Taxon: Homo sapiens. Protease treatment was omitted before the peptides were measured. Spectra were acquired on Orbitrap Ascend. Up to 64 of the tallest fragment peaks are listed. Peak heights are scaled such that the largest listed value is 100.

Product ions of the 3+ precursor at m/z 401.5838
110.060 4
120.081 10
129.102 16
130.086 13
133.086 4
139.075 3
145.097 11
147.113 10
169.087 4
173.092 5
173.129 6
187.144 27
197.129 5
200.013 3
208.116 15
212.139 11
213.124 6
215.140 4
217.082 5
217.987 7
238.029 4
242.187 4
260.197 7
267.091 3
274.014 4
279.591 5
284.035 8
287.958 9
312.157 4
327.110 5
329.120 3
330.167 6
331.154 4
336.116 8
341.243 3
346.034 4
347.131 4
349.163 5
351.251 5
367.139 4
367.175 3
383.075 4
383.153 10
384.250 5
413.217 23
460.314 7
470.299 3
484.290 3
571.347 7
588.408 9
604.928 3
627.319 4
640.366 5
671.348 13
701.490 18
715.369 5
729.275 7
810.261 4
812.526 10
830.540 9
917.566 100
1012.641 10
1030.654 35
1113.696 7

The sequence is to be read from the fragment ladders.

Precursor record: m/z 401.5838 | charge 3+ | neutral mass 1201.730 Da.

The y ions, taken from the C-terminus, build up from water plus a proton (19.018):
y1 147.113: +128.095 = K
y2 260.197: +113.084 = L/I
y4 460.314: +200.117 = a gap consistent with L/I + S, or T + V
y5 588.408: +128.094 = K
y6 701.490: +113.082 = L/I
y7 830.540: +129.050 = E
y8 917.566: +87.026 = S
y9 1030.654: +113.088 = L/I
Taking the last y ion from MH+ leaves 172.08 = a gap consistent with A + T

Together the steps give [172.08]LSELK[200.117]LK, with each open stretch written as its mass. L = Leu or Ile.

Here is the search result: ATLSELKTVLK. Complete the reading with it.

172.08: AT, 172.085 by calculation
200.117: TV, 200.116 by calculation
The whole peptide comes to 1201.728 Da, against 1201.730 measured.

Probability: 0.99
Interpreted peaks:
m/z 917.566: y8
m/z 1030.654: y9
m/z 187.144: int(TL-CO)
m/z 701.490: y6
m/z 129.102: y1-H2O
m/z 130.086: y1-NH3
m/z 145.097: a2
m/z 147.113: y1
m/z 812.526: y7-H2O
m/z 1012.641: y9-H2O
m/z 588.408: y5
m/z 830.540: y7
m/z 460.314: y4
m/z 260.197: y2
m/z 1113.696: y10-H2O
m/z 330.167: int(LSE)
m/z 197.129: int(TL-H2O)
m/z 217.082: int(SE)
m/z 351.251: y6²⁺
m/z 173.092: b2
m/z 242.187: y2-H2O
m/z 215.140: int(TL)
m/z 312.157: int(LSE-H2O)